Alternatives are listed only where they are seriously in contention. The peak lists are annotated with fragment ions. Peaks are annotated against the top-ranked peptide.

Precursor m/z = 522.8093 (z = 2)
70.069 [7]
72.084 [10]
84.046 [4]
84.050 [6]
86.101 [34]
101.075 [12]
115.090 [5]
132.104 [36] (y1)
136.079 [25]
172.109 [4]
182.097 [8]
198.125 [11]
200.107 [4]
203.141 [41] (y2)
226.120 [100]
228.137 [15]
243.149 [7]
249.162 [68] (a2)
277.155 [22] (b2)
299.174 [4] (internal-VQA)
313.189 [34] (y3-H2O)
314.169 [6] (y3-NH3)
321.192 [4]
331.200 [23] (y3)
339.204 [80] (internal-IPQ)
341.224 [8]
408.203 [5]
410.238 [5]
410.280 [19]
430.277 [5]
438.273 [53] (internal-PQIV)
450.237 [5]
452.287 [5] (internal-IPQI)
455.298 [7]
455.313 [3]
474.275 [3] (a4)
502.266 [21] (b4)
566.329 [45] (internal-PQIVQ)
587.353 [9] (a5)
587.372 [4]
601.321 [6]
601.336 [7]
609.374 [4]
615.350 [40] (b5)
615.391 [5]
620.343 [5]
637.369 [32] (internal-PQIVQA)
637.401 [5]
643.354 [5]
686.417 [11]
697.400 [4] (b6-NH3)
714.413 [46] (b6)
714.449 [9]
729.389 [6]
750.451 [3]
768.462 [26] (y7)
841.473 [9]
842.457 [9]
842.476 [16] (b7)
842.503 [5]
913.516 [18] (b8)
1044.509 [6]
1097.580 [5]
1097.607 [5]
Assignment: YIPQIVQAL
Probability: 80%
Alternatives: YLPQLVQAL 20%

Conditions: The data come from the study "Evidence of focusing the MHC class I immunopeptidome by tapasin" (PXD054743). The sample under study is from Homo sapiens. Sample details: strain: LCL 721.220; material: B-lymphoblast cell line; genotype: HLA-B*44:05 with tapasin; extract: MHC class I immunoaffinity purified peptides, acid eluted; fraction: 2. Protease treatment was omitted before the peptides were measured. Mass spectrometer used: TripleTOF 5600.